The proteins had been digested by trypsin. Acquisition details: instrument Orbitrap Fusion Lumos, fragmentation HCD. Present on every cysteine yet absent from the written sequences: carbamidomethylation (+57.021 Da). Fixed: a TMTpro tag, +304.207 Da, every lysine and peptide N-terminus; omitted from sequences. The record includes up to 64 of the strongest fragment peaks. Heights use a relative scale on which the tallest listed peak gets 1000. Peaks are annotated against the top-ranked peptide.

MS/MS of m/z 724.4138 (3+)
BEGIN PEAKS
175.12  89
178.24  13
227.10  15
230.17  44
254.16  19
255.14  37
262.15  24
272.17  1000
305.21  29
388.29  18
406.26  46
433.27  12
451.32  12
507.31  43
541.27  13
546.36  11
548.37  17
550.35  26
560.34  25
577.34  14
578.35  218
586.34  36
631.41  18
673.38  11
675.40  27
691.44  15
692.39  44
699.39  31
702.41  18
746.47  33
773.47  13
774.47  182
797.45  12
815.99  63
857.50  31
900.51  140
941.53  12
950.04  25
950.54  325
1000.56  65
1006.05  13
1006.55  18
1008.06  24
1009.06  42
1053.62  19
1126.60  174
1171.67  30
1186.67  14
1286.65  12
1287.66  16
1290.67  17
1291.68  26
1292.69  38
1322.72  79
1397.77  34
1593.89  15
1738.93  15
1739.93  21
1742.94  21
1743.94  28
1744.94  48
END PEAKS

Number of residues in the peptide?
15 residues long.

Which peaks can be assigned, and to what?
175.12	y1
272.17	y2
541.27	y5
1171.67	y8
586.34	y8 2+
1397.77	y10
699.39	y10 2+
1593.89	y12
797.45	y12 2+
406.26	b1
507.31	b2
578.35	b3
675.40	b4
774.47	b5
1000.56	b7
815.99	b10 2+
950.54	b13 2+
254.16	y2-H2O
255.14	y2-NH3
560.34	b3-H2O
941.53	b13-H2O 2+
550.35	a3
746.47	a5
227.10	int(PE)
631.41	int(PTK)
702.41	int(KPGD)
857.50	int(PEPTK)
900.51	int(PTKPGD)
305.21	whole tag

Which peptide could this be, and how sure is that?
TTAPVPEPTKPGDPR (99%)